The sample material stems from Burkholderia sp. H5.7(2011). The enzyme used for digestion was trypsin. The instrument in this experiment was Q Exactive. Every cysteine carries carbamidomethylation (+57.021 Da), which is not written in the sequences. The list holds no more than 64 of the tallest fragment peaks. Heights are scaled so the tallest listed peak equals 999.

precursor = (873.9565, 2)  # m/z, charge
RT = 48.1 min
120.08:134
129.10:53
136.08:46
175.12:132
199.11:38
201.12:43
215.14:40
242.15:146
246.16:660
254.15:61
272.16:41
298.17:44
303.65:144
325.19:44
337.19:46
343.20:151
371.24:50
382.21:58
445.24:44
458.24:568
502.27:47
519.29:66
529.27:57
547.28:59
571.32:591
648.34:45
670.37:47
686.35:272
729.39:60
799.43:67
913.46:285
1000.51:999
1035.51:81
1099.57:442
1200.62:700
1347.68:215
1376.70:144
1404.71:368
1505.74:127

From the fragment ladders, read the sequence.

Charge 2+ and m/z 873.9565 put the neutral mass of the precursor at 1745.898 Da.

y series, C-terminal residue first, counted from water plus a proton (19.018):
y1 175.12: +156.10 = R
y2 246.16: +71.04 = A
y4 458.24: +212.08 = a gap that fits D + P (order open)
y5 571.32: +113.08 = L/I
y6 686.35: +115.03 = D
y7 799.43: +113.08 = L/I
y8 913.46: +114.03 = N
y9 1000.51: +87.05 = S
y10 1099.57: +99.06 = V
y11 1200.62: +101.05 = T
y12 1347.68: +147.06 = F
y13 1404.71: +57.03 = G
y14 1505.74: +101.03 = T
Last y ion to MH+: 241.17 = a gap that fits K + L/I (order open)

b series, reading in from the N-terminus, initial value a proton (1.007):
b? 242.15: +241.14 = a gap that fits L/I + Q (order open)
b? 343.20: +101.05 = T
b? 547.28: +204.08 = a gap that fits F + G (order open)
b? 648.34: +101.06 = T

That gives (241.14 Da)TGFTVSNLDL(212.08 Da)AR; these steps do not settle the rest. L = Leu or Ile.

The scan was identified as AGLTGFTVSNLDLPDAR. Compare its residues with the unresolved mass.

- AGL: calculated 241.143, observed 241.14
- PD: calculated 212.080, observed 212.08
Calculated mass 1745.895 Da; observed 1745.898 Da.

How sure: 99%
Peak annotations:
175.12: y1 +R
246.16: y2 +A
458.24: y4 +PD
571.32: y5 +L
686.35: y6 +D
799.43: y7 +L
913.46: y8 +N
1000.51: y9 +S
1099.57: y10 +V
1200.62: y11 +T
1347.68: y12 +F
1404.71: y13 +G
1505.74: y14 +T
242.15: b3 +AGL
343.20: b4 +T
547.28: b6 +GF
648.34: b7 +T
325.19: b4-18
382.21: b5-18
529.27: b6-18
729.39: b8-18
519.29: a6
201.12: int TV
215.14: int LT
254.15: int GLT-18
272.16: int GLT
120.08: imm F